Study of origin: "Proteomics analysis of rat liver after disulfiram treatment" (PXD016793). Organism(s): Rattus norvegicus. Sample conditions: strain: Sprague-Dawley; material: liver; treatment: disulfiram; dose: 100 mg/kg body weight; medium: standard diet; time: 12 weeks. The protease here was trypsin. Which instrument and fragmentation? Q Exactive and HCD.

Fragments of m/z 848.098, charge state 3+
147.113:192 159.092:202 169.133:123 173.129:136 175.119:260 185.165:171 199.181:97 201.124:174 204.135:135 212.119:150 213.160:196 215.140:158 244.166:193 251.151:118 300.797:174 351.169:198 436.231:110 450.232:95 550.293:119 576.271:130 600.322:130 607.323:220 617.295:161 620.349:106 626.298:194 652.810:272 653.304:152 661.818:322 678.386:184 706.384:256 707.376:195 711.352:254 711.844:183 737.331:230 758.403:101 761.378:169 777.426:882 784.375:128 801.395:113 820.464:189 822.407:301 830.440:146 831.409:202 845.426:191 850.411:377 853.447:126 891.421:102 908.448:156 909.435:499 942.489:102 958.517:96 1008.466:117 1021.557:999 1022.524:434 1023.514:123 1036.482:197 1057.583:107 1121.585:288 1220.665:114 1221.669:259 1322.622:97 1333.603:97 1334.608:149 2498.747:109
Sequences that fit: {"DRDHGGVLWNTAVVISN(deam)SGLVM(ox)GK": "99%"}
Modifications: deamidation on N17 and oxidation on M22
Chemical formula: C109H176N32O36S
Theoretical neutral mass: 2541.2646 Da
Share of listed intensity explained: 42%
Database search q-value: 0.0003
Residues whose order the peaks leave open: D1-V7, N10-T11, G19-L20
Assignments: {"y1": 147.113, "y2": 204.135, "y3": 351.169, "y4": 450.232, "y6": 620.349, "y7": 707.376, "y8": 822.407, "y9": 909.435, "y10": 1022.524, "y11": 1121.585, "y12": 1220.665, "b7": 737.331, "b8": 850.411, "b9": 1036.482, "b11++": 626.298, "b12": 1322.622, "b12++": 661.818, "b13++": 711.352, "y8-CH4SO": 758.403, "y9-H2O": 891.421, "y10-CH4SO": 958.517, "y11-CH4SO": 1057.583, "b11-H2O++": 617.295, "b12-H2O++": 652.810, "b12-NH3++": 653.304, "imm. W": 159.092}